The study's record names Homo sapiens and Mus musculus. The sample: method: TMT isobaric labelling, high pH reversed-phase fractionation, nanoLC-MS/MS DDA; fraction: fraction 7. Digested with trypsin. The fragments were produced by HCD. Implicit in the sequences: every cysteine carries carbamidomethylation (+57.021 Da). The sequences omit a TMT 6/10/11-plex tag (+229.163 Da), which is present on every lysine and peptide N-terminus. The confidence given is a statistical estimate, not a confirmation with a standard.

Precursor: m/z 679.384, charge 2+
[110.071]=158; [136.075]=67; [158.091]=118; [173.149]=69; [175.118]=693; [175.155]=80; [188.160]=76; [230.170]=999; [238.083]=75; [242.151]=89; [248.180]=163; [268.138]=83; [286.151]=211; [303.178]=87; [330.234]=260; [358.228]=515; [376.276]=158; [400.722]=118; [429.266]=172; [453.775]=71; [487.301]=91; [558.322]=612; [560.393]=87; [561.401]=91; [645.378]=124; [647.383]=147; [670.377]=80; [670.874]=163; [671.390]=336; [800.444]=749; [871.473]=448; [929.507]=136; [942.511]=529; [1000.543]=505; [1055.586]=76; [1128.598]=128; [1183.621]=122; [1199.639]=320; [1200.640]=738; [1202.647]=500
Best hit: QAELEAAIQR (confident, 99%)
Formula: C55[13C]4H101N16[15N]O19
Calculated mass: 1356.7564 Da
Share of listed intensity explained: 61%
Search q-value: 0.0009
Organism: Mus musculus
Precursor neutral mass: 1356.753 Da
Residues whose order the peaks leave open: E3-L4
Matched peaks: 175.118 y1; 303.178 y2; 487.301 y4; 929.507 y8; 1000.543 y9; 358.228 b1; 429.266 b2; 671.390 b4; 800.444 b5; 871.473 b6; 942.511 b7; 1055.586 b8; 158.091 y1-NH3; 286.151 y2-NH3; 330.234 a1; 670.377 prec-H2O++; 670.874 prec-NH3++; 242.151 int IQ; 230.170 tag ion